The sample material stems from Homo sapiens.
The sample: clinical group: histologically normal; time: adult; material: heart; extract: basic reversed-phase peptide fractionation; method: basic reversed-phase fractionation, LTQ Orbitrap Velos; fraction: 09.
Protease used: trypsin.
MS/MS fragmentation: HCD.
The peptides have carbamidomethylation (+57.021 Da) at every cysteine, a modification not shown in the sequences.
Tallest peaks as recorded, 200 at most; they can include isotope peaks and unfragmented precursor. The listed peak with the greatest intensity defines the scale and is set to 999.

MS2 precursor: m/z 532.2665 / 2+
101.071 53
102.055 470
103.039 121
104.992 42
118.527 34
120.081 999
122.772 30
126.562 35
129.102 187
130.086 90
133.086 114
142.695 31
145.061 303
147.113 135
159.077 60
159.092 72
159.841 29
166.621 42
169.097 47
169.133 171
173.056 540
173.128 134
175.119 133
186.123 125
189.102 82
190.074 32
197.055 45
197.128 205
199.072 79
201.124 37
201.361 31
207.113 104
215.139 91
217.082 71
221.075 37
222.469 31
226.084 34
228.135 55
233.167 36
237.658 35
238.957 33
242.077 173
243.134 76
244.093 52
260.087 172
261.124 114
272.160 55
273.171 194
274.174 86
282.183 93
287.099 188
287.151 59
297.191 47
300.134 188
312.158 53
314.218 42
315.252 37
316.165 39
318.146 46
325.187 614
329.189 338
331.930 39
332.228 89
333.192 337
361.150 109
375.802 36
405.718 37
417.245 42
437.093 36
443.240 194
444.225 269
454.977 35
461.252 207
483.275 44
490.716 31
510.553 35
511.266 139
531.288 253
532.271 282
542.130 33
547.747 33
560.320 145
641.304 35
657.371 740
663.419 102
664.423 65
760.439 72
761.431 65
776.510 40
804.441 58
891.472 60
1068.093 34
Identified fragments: y1 (147.113), y2 (333.192), y3 (461.252), y4 (560.320), y5 (657.371), y5^2 (329.189), y6 (804.441), y7 (891.472), b1 (173.056), b2 (260.087), y1-H2O (129.102), y1-NH3 (130.086), y2-NH3 (316.165), y3-H2O (443.240), y3-NH3 (444.225), b2-H2O (242.077), a1 (145.061), internal PV-CO (169.133), internal PV (197.128), internal VQ (228.135), internal PVQ (325.187), internal PVQW (511.266), Q immonium (101.071), E immonium (102.055), F immonium (120.081), W immonium (159.092)
Rank 1: (+43.01)-ESFPVQWK (0.99)
Modified residues: carbamylation on the N-terminus; Elemental formula: C50H70N12O14; Monoisotopic mass: 1062.5134 Da; Mass error: +4.7 ppm; Bond coverage: 7 of 7; Source protein: Titin (TTN, Q8WZ42); Protein positions: 13505-13512; Protein's organism: Homo sapiens; Observed mass: 1062.518 Da; Order not fixed by the main ion series: none